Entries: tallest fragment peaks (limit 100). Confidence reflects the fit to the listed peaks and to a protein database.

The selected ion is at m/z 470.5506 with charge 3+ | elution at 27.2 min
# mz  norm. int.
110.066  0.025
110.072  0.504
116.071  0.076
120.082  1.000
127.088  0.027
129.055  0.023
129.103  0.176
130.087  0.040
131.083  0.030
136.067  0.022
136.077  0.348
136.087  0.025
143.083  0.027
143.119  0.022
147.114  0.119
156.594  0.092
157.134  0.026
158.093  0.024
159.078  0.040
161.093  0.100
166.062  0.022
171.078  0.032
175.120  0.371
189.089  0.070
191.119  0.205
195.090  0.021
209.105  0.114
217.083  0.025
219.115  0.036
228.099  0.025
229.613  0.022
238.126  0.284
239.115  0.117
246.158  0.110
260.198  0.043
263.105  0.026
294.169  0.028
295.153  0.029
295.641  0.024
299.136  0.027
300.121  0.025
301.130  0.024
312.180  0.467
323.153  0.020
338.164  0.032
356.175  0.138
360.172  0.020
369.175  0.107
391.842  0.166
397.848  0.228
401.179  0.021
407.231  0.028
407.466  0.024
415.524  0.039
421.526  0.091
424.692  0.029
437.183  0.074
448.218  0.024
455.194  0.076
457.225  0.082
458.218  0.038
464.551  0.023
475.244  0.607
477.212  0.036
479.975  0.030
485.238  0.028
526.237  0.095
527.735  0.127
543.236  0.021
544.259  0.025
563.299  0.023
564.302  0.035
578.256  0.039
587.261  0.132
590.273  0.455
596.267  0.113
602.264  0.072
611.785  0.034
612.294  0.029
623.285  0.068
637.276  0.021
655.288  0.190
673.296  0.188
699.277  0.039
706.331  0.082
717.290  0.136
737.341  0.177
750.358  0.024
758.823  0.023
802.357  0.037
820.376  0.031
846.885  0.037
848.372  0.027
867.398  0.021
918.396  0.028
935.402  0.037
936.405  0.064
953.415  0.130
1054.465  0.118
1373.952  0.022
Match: FAHTSEFN(deam)YHR (prob. 0.99)
Mods: deamidation on N8
Calculated monoisotopic mass: 1408.6160 Da
Explained intensity: 75%
Backbone bonds with an ion: 10 of 10
From protein: Zinc finger and BTB domain-containing protein 39 (ZBTB39, O15060)
Organism: Homo sapiens
Ions assigned: 110.072: Imm-H, 120.082: Imm-F, 136.077: Imm-Y, 156.594: y2(2+), 158.093: y1-17, 161.093: int(TS-28), 171.078: int(TS-18), 175.120: y1, 189.089: int(TS), 191.119: a2, 209.105: int(AH), 217.083: int(SE), 219.115: b2, 229.613: y3-17(2+), 238.126: y3(2+), 239.115: int(HT), 263.105: int(FN(deam)), 294.169: y2-18, 295.153: y2-17, 295.641: y4(2+), 301.130: int(YH), 312.180: y2, 338.164: b3-18, 356.175: b3, 369.175: y5(2+), 397.848: y9(3+), 421.526: y10(3+), 424.692: y6-18(2+), 455.194: int(HTSE), 457.225: b4, 458.218: y3-17, 464.551: precursor-18(3+), 475.244: y3, 477.212: y7(2+), 527.735: y8(2+), 544.259: b5, 587.261: y9-18(2+), 590.273: y4, 596.267: y9(2+), 655.288: b6-18, 673.296: b6, 737.341: y5, 802.357: b7-18, 820.376: b7, 848.372: y6-18, 935.402: b8, 953.415: y7, 1054.465: y8

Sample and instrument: The material is from Homo sapiens. Peptides were produced with trypsin as the protease. Fragmentation = HCD.